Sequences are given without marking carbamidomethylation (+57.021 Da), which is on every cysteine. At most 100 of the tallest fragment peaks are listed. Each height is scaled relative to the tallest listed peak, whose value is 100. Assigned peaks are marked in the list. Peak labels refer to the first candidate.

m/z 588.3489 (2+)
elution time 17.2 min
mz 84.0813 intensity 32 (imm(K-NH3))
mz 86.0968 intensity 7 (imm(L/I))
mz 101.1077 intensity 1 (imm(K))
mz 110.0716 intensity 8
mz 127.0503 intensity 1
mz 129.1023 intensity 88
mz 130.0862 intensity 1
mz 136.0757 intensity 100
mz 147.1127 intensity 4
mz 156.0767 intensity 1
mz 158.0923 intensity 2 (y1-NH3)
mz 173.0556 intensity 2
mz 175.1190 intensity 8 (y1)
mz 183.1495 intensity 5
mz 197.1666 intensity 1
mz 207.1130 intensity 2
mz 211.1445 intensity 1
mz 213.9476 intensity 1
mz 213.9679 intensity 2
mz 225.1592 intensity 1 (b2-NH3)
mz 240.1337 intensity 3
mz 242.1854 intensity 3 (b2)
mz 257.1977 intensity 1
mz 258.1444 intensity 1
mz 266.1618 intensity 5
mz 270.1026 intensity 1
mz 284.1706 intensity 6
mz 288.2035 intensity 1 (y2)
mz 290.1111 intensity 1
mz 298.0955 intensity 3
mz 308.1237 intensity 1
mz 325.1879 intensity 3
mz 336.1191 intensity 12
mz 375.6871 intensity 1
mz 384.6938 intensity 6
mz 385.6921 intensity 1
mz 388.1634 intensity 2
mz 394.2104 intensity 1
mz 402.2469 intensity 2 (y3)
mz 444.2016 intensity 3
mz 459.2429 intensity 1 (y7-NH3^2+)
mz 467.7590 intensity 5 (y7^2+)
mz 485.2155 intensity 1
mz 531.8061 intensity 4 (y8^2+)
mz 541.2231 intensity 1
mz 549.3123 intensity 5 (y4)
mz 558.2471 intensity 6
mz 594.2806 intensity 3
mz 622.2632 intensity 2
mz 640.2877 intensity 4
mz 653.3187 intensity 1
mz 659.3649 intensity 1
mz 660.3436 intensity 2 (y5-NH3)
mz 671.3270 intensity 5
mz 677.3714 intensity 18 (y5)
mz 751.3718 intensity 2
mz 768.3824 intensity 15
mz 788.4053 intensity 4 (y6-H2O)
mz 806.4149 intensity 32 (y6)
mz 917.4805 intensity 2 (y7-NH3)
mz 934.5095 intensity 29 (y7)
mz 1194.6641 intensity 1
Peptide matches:
1. LKKEQFNLR (prob. 99%)
Mods: none
Formula: C53H90N16O14
Theoretical neutral mass: 1174.6822 Da
Error: +0.9 ppm
Intensity explained: 34%
Backbone bonds with an ion: 8 of 8
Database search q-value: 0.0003
Order taken from the database: none

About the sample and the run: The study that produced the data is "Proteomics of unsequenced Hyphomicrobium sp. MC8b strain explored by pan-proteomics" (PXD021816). Organism of origin: Hyphomicrobium sp. MC8b. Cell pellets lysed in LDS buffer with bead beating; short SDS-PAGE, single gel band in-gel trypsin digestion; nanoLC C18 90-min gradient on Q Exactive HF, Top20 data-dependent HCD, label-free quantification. The sample: strain: MC8b; material: cells; medium: mineral minimal medium; time: exponential phase; genome: PRJEB40967. Proteins were digested with trypsin. The peptides were measured on Q Exactive HF.